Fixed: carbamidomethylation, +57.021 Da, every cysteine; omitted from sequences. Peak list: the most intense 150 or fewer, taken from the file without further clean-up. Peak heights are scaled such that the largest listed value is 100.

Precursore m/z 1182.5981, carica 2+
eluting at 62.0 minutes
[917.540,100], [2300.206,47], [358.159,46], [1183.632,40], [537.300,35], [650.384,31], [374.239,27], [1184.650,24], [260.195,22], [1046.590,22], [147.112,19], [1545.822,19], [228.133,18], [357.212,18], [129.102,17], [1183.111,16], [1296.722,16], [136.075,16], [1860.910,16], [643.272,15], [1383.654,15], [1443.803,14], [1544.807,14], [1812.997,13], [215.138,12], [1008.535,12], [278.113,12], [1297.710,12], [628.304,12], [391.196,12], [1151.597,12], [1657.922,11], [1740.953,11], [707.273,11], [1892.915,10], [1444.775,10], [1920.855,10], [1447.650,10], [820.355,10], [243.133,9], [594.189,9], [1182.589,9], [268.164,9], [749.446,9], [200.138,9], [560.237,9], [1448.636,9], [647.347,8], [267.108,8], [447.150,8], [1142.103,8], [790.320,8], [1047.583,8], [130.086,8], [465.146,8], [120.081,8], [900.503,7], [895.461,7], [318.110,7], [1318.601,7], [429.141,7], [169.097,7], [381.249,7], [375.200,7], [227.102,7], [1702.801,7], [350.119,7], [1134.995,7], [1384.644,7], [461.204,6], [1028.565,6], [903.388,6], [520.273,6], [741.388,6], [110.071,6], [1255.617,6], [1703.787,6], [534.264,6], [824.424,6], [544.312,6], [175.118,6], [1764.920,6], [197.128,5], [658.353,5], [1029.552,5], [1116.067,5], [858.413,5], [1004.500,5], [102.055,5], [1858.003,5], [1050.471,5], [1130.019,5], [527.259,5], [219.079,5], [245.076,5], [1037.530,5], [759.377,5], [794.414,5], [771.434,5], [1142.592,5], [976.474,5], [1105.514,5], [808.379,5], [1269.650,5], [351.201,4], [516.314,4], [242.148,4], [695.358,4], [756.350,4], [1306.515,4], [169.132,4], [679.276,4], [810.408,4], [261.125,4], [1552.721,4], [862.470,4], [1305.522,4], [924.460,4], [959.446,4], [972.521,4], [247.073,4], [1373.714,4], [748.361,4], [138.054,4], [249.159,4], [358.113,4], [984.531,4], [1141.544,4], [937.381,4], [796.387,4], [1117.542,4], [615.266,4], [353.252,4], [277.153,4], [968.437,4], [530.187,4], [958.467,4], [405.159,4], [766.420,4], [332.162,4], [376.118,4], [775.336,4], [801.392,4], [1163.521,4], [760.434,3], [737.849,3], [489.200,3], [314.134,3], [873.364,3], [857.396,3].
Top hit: IEDMAM(ox)LTFLHEPAVLYNLK (near certain, 98%)
Modified residues: oxidation on M6; Monoisotopic mass: 2363.1905 Da; Share of listed intensity explained: 56%; Bonds covered: 16 of 19; Measured neutral mass: 2363.182 Da
Assignments:
* 102.055 = E immonium
* 110.071 = H immonium
* 120.081 = F immonium
* 129.102 = y1-H2O
* 130.086 = y1-NH3
* 136.075 = Y immonium
* 147.112 = y1
* 169.097 = int PA
* 200.138 = int NL-CO
* 215.138 = a2
* 219.079 = int AM(ox)
* 227.102 = int EP
* 228.133 = int NL
* 243.133 = b2
* 245.076 = int ED
* 247.073 = int DM
* 249.159 = int LY-CO
* 260.195 = y2
* 261.125 = int M(ox)L
* 267.108 = int HE
* 268.164 = int PAV
* 277.153 = int LY
* 278.113 = int YN
* 318.110 = int DMA
* 332.162 = int AM(ox)L
* 350.119 = int MAM(ox)
* 357.212 = y3-NH3
* 358.159 = b3
* 374.239 = y3
* 376.118 = int EDM
* 381.249 = int PAVL
* 391.196 = int LYN
* 447.150 = int EDMA
* 461.204 = a4
* 465.146 = int DMAM(ox)
* 489.200 = b4
* 520.273 = y4-NH3
* 527.259 = int FLHE
* 537.300 = y4
* 544.312 = int PAVLY
* 560.237 = b5
* 643.272 = b6-CH4SO
* 650.384 = y5
* 658.353 = int PAVLYN
* 679.276 = a6
* 707.273 = b6
* 749.446 = y6
* 808.379 = b14++
* 820.355 = b7
* 903.388 = b8-H2O
* 917.540 = y8
* 1028.565 = y9-H2O
* 1029.552 = y9-NH3
* 1046.590 = y9
* 1050.471 = b9-H2O
* 1117.542 = y19-NH3++
* 1182.589 = p++
* 1296.722 = y11
* 1318.601 = b11
* 1383.654 = b12-CH4SO
* 1443.803 = y12
* 1447.650 = b12
* 1657.922 = y14
* 1740.953 = y15-CH4SO
* 1858.003 = y16-H2O

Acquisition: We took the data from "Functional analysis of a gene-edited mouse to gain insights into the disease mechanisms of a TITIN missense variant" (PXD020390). The specimen is from Mus musculus. Recorded for this sample: material: heart. Digestion enzyme: trypsin. Instrument used: Q Exactive.